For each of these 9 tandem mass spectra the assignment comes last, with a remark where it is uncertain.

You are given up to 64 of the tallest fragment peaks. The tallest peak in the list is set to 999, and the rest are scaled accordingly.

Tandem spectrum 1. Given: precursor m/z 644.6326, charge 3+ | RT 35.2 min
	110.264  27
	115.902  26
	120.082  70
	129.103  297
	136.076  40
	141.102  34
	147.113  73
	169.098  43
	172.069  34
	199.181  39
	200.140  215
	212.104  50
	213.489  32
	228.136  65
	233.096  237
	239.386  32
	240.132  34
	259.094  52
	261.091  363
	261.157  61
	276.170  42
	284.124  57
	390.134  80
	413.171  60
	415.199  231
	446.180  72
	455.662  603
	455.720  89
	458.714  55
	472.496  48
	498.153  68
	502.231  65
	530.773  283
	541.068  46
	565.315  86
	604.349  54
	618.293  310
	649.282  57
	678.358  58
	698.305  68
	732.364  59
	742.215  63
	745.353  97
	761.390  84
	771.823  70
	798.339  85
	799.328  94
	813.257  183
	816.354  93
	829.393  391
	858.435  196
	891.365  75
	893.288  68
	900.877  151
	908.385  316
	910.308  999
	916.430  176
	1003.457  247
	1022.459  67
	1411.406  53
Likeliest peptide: N(+0.98)GNTNSLNLSSPNPMENK
Confidence: 45%
Alternatives: NGNTN(+0.98)SLNLSSPNPMENK - 20%; NGNTNSLN(+0.98)LSSPNPMENK - 15%; NGN(+0.98)TNSLNLSSPNPMENK - 15%
Organism: Homo sapiens
Matched peaks for the first candidate: 129.103 is y1-H2O, 147.113 is y1, 261.157 is y2, 415.199 is y7^2+, 458.714 is y8^2+, 502.231 is y9^2+, 618.293 is y5, 798.339 is b8-H2O, 799.328 is b8-NH3, 816.354 is b8, 829.393 is y7, 916.430 is y8, 1003.457 is y9

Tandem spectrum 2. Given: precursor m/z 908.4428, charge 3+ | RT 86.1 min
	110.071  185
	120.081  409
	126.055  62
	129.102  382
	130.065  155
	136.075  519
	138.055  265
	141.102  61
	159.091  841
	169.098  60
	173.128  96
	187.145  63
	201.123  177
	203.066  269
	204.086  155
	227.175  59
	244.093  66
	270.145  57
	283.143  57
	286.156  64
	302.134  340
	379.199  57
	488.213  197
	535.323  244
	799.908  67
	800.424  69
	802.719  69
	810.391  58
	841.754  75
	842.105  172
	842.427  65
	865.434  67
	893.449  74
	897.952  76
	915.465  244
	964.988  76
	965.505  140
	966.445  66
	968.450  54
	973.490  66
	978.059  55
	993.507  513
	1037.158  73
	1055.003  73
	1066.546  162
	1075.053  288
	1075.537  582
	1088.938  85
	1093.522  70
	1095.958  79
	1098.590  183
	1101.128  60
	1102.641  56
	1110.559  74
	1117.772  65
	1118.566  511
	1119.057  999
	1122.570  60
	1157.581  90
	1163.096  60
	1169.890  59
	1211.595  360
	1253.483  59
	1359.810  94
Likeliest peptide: SDVWSYGVTMWEALSYGQKPYKK
Confidence: 90%
Theoretical neutral mass: 2722.3101 Da | Cleavages seen: 8 of 22 | Organism: Homo sapiens | Residues the ladder does not order: S1-D2, S5-Y6, T9-L14, S15-K19, P20-K23
Matched peaks: 129.102 is y1-H2O, 136.075 is imm. Y, 159.091 is imm. W, 173.128 is int VT-CO, 201.123 is int VT, 203.066 is b2, 286.156 is int VW, 302.134 is b3, 488.213 is b4, 535.323 is y4, 915.465 is y15^2+, 964.988 is y16^2+, 993.507 is y17^2+, 1098.590 is y9, 1118.566 is y19^2+, 1211.595 is y20^2+

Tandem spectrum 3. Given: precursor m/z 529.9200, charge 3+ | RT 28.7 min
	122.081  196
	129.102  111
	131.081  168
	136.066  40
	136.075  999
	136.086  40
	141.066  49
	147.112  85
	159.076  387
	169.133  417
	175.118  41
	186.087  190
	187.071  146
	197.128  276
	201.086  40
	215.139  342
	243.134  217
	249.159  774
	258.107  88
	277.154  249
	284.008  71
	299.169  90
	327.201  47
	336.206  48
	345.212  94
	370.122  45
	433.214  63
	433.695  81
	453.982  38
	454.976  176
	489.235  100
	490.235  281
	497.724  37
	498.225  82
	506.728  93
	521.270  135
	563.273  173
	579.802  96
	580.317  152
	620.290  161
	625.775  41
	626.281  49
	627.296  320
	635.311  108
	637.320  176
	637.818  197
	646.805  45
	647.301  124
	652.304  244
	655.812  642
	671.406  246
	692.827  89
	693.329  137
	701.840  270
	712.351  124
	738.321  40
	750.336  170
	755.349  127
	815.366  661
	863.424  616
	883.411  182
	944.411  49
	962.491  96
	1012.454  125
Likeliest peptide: YLANIEQQHGNSGR with an M+1 precursor
Confidence: 85%
Theoretical neutral mass: 1585.7597 Da | Cleavages seen: 11 of 13 | Organism: Homo sapiens | Residues the ladder does not order: N11-G13
Matched peaks: 136.075 is imm. Y, 175.118 is y1, 186.087 is int AN, 215.139 is int IE-CO, 243.134 is int IE, 249.159 is a2, 258.107 is int EQ, 277.154 is b2, 299.169 is int LAN, 433.214 is y4, 433.695 is y8-NH3^2+, 490.235 is y5, 497.724 is y9-H2O^2+, 498.225 is y9-H2O^2+ isotope, 506.728 is y9^2+, 563.273 is y10^2+, 620.290 is y11^2+, 626.281 is b11-NH3^2+, 627.296 is y6, 646.805 is y12-H2O^2+, 647.301 is y12-NH3^2+, 655.812 is y12^2+, 712.351 is y13^2+, 738.321 is y7-NH3, 755.349 is y7, 883.411 is y8, 1012.454 is y9

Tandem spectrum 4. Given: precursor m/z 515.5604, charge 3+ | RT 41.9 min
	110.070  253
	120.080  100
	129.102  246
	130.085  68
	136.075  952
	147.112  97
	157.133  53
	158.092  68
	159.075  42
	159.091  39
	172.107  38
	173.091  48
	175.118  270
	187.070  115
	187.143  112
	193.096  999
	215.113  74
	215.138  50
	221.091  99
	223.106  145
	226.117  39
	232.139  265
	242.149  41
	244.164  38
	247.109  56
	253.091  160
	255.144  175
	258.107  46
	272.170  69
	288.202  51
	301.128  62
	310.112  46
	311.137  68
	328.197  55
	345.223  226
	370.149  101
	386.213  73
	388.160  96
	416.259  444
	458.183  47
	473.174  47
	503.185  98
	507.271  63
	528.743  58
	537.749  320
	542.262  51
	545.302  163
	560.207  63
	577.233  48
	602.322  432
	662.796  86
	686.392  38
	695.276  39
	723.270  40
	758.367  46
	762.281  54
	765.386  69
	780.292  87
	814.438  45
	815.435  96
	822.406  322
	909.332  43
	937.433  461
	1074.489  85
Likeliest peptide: GYSYHDGYGEALGR
Confidence: 99%
Theoretical neutral mass: 1543.6692 Da | Cleavages seen: 11 of 13 | Residues the ladder does not order: G1-Y2, S3-Y4
Matched peaks: 110.070 is imm. H, 136.075 is imm. Y, 158.092 is y1-NH3, 159.075 is int GE-CO, 175.118 is y1, 187.070 is int GE, 193.096 is a2, 215.113 is y2-NH3, 221.091 is b2, 232.139 is y2, 242.149 is int ALG, 253.091 is int HD, 258.107 is int GEA, 301.128 is int YH, 310.112 is int HDG, 328.197 is y3-NH3, 345.223 is y3, 370.149 is int SYH-H2O, 388.160 is int SYH, 416.259 is y4, 473.174 is int YHDG, 503.185 is int SYHD, 528.743 is y10-H2O^2+, 537.749 is y10^2+, 545.302 is y5, 602.322 is y6, 662.796 is y12^2+, 695.276 is a6, 723.270 is b6, 762.281 is b7-H2O, 765.386 is y7, 780.292 is b7, 822.406 is y8, 937.433 is y9, 1074.489 is y10

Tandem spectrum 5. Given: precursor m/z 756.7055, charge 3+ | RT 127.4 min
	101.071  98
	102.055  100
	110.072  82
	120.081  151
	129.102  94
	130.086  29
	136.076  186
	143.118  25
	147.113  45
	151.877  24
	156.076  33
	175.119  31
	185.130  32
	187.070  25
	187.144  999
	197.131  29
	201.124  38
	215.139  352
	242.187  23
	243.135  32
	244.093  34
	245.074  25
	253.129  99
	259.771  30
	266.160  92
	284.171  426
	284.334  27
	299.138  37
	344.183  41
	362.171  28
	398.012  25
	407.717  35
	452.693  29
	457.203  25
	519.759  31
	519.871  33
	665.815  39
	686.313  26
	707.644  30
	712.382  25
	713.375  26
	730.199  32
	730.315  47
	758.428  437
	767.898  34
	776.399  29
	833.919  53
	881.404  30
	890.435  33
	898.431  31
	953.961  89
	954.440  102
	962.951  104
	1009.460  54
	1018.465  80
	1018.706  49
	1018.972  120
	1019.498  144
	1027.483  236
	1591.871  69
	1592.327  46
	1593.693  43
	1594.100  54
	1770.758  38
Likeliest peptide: TLEEEDQSIVRPLETEN(+0.98)HK
Confidence: 90%
Theoretical neutral mass: 2267.0917 Da | Cleavages seen: 8 of 18 | Organism: Homo sapiens | Residues the ladder does not order: T1-L2, S8-N17
Matched peaks: 101.071 is imm. Q, 102.055 is imm. E, 110.072 is imm. H, 129.102 is y1-H2O, 130.086 is y1-NH3, 147.113 is y1, 187.144 is a2, 197.131 is b2-H2O, 201.124 is int SI, 215.139 is b2, 243.135 is int LE, 244.093 is int DQ, 245.074 is int ED, 266.160 is y2-H2O, 284.171 is y2, 344.183 is b3, 712.382 is y12^2+, 767.898 is y13-NH3^2+, 776.399 is y13^2+, 833.919 is y14^2+, 898.431 is y15^2+, 953.961 is y16-H2O^2+, 954.440 is y16-NH3^2+, 962.951 is y16^2+, 1018.465 is y17-H2O^2+, 1018.972 is y17-NH3^2+, 1027.483 is y17^2+

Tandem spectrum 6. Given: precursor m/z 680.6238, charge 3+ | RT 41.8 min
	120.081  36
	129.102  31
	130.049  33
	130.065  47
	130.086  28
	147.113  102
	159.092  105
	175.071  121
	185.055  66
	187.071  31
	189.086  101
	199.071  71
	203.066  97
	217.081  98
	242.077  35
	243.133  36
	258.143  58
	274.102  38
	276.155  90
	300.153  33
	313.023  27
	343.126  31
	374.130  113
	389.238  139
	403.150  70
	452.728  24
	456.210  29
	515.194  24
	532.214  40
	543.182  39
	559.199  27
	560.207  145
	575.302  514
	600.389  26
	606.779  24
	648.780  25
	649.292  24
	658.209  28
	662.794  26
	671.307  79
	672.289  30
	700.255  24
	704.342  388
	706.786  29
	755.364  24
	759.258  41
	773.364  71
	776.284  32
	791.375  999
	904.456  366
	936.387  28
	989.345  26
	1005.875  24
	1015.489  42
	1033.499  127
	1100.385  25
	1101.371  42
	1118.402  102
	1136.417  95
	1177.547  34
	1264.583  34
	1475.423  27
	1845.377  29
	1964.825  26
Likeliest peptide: DSGNWDTSGSELSEGELEK
Confidence: 99%
Theoretical neutral mass: 2038.8603 Da | Cleavages seen: 13 of 18 | Organism: Homo sapiens | Residues the ladder does not order: D1-S2, G3-N4, D6-T7, G9-S10, G15-E16
Matched peaks: 129.102 is y1-H2O, 130.086 is y1-NH3, 147.113 is y1, 159.092 is imm. W, 175.071 is a2, 185.055 is b2-H2O, 187.071 is int EG, 189.086 is int TS, 199.071 is int DT-H2O, 203.066 is b2, 217.081 is int DT, 242.077 is b3-H2O, 243.133 is int EL, 258.143 is y2-H2O, 274.102 is int GSE, 276.155 is y2, 300.153 is int GEL, 374.130 is b4, 389.238 is y3, 452.728 is y8^2+, 532.214 is a5, 543.182 is b5-NH3, 560.207 is b5, 575.302 is y5, 658.209 is b6-NH3, 704.342 is y6, 759.258 is b7-NH3, 773.364 is y7-H2O, 776.284 is b7, 791.375 is y7, 904.456 is y8, 989.345 is b10-H2O, 1015.489 is y9-H2O, 1033.499 is y9, 1118.402 is b11-H2O, 1136.417 is b11, 1177.547 is y11, 1264.583 is y12

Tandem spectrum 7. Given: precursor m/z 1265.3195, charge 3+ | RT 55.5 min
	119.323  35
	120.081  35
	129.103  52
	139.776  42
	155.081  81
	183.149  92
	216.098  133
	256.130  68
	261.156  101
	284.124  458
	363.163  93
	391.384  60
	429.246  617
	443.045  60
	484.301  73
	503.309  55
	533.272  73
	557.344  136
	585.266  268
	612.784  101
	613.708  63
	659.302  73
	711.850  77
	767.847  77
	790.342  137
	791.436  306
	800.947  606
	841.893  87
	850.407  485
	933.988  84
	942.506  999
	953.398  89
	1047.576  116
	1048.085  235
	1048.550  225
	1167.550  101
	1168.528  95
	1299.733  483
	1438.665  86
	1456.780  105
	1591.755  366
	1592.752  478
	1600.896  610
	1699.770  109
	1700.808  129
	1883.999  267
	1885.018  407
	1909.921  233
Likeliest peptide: SQGEKEMYTLGITNFPIPGEPGFPLNAIYAKPANK with an M+1 precursor
Confidence: 90%
Theoretical neutral mass: 3791.9233 Da | Cleavages seen: 15 of 34 | Organism: Homo sapiens | Residues the ladder does not order: S1-Q2, G3-E6, T9-L10, I12-T13, N14-F15, P16-I17, P18-E20, P21-F23, P24-I28, Y29-A30, P32-A33, N34-K35
Matched peaks: 120.081 is imm. F, 129.103 is y1-H2O, 155.081 is int PG, 216.098 is b2, 261.156 is y2, 284.124 is int PGE, 429.246 is y4, 557.344 is y5, 585.266 is int PGEPGF, 612.784 is b11^2+, 659.302 is b6, 790.342 is b7, 791.436 is y7, 800.947 is y15^2+, 841.893 is b15-NH3^2+, 850.407 is b15^2+, 933.988 is y18-NH3^2+, 942.506 is y18^2+, 953.398 is b8, 1047.576 is y20^2+, 1048.085 is y20^2+ isotope, 1167.550 is b10, 1299.733 is y12, 1438.665 is b13, 1600.896 is y15, 1883.999 is y18, 1885.018 is y18 isotope, 1909.921 is b17

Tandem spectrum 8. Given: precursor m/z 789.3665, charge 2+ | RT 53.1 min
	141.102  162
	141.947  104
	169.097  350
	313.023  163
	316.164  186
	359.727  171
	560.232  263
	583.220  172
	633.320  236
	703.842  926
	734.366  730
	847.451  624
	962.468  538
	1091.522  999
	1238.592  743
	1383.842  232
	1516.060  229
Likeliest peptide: (+42.01)-EPAFEDITLESER
Confidence: 99%
Theoretical neutral mass: 1576.7257 Da | Cleavages seen: 7 of 12 | Organism: Homo sapiens | Residues the ladder does not order: P2-A3, L9-R13
Matched peaks: 141.102 is int PA-CO, 169.097 is int PA, 316.164 is int PAF, 560.232 is int PAFED, 633.320 is y5, 703.842 is y12^2+, 734.366 is y6, 847.451 is y7, 962.468 is y8, 1091.522 is y9, 1238.592 is y10

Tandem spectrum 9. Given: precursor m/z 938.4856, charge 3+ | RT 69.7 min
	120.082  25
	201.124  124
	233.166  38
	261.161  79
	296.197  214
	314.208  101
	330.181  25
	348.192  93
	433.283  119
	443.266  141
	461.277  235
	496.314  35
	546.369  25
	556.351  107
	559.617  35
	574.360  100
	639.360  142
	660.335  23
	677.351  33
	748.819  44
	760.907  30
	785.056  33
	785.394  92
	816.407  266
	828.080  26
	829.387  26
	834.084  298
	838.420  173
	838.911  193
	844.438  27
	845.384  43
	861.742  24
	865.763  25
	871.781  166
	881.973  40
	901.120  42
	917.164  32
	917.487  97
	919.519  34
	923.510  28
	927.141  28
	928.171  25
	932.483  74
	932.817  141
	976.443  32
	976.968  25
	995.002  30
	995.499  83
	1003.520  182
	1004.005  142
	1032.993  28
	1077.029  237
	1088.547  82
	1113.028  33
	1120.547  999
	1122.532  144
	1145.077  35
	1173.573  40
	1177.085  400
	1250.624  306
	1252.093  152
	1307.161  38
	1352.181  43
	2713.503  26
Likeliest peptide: ISIFLSM(+15.99)QDEIETEEIIKDIFQR
Confidence: 90%
Theoretical neutral mass: 2812.4205 Da | Cleavages seen: 8 of 22 | Organism: Homo sapiens | Residues the ladder does not order: I1-S2, Q8-D9, E10-I11, E12-R23
Matched peaks: 120.082 is imm. F, 201.124 is b2, 233.166 is int IF-CO, 261.161 is int IF, 296.197 is b3-H2O, 314.208 is b3, 330.181 is int SIF-H2O, 348.192 is int SIF, 433.283 is a4, 443.266 is b4-H2O, 461.277 is b4, 546.369 is a5, 556.351 is b5-H2O, 574.360 is b5, 760.907 is y12^2+, 834.084 is y20^3+, 871.781 is y21^3+, 881.973 is y14^2+, 932.483 is prec-H2O^3+, 932.817 is prec-NH3^3+, 995.002 is y16-NH3^2+, 1003.520 is y16^2+, 1077.029 is y17^2+, 1088.547 is y18-CH4SO^2+, 1120.547 is y18^2+, 1177.085 is y19^2+, 1250.624 is y20^2+, 1307.161 is y21^2+

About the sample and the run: The analysed material came from Homo sapiens. Cleaved with trypsin. The spectra were recorded with HCD fragmentation.